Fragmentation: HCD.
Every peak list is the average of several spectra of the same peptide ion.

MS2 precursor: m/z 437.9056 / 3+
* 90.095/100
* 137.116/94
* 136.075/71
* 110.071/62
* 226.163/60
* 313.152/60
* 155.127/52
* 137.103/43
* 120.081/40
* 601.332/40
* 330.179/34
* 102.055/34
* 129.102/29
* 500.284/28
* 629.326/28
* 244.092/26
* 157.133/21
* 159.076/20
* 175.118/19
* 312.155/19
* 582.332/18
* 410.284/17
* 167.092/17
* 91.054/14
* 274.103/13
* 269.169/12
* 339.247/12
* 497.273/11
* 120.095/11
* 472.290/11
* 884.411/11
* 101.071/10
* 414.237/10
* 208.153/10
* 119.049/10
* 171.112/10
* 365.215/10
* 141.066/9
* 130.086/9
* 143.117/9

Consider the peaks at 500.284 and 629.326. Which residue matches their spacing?
Difference 129.042, in line with glutamate (E) (residue mass 129.043).

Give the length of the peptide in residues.
Peptide length = 12 residues.

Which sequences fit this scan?
YR(+10.01)LGETGDAIAK(+8.01)
Estimated confidence: 99%

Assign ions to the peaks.
102.055: Imm-E
136.075: Imm-Y
137.116: y1-H2O+
155.127: y1+
208.153: y2-H2O+
226.163: y2+
244.092: internal-GDA
274.103: internal-TGD
313.152: b2-NH3+
330.179: b2+
339.247: y3+
410.284: y4+
472.290: a4+
500.284: b4+
582.332: y6+
601.332: a5+
629.326: b5+
884.411: b8-H2O+

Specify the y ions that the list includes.
y1, y2, y3, y4 and y6.

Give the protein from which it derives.
Uncharacterized protein YqjD (yqjD, P64581), residues 52 to 63.

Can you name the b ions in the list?
b2, b4 and b5.

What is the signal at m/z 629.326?
m/z 629.326 is identified as b5+, representing the first 5 residues (YRLGE), charge 1+.